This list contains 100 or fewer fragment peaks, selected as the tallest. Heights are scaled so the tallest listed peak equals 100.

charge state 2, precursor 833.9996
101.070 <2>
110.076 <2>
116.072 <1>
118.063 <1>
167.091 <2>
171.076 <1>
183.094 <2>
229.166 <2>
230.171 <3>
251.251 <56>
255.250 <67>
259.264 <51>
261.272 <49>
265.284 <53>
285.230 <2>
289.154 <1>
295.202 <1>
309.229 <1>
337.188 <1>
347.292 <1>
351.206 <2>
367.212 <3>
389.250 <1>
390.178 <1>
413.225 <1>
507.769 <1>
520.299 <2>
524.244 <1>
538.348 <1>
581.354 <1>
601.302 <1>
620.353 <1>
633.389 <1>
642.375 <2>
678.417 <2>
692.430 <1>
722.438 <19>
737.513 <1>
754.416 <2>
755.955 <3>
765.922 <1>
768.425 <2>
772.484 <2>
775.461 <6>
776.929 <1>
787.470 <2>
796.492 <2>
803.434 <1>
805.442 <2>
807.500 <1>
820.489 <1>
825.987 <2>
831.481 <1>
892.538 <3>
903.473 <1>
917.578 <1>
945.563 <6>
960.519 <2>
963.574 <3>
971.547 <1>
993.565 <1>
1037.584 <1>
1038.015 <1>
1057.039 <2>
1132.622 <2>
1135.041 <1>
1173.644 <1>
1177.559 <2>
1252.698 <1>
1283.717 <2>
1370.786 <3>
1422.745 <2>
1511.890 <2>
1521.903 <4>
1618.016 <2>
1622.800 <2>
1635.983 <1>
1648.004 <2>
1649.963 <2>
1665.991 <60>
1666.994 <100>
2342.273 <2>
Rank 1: (+304.21)-TNLAAGIPSSK(+304.21) (confidence 0.90)
PTMs: a TMTpro tag on the N-terminus and a TMTpro tag on K11
Elemental formula: C61[13C]14H129N15[15N]4O22
Calculated mass: 1665.9911 Da
Precursor error: -3.8 ppm
Share of listed intensity explained: 24%
Backbone bonds with an ion: 6 of 10
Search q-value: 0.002
Neutral mass: 1665.985 Da
Residues whose order the peaks leave open: T1-N2, G6-I7, P8-S9, S10-K11
Peak identities: 1666.994 (precursor), 722.438 (y4), 945.563 (b7), 775.461 (b5), 892.538 (y6), 963.574 (y7), 520.299 (b2), 633.389 (b3), 538.348 (y2)

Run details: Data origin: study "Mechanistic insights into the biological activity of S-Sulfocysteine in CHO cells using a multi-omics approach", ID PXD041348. The sample is from Cricetulus griseus. Recorded for this sample: run type: fraction series; strain: CHO-K1 GS; material: cells; extract: tryptic peptides, high pH reversed-phase fraction; fraction: fraction 4. Peptides were produced with trypsin as the protease. What were the spectra measured on? timsTOF Pro.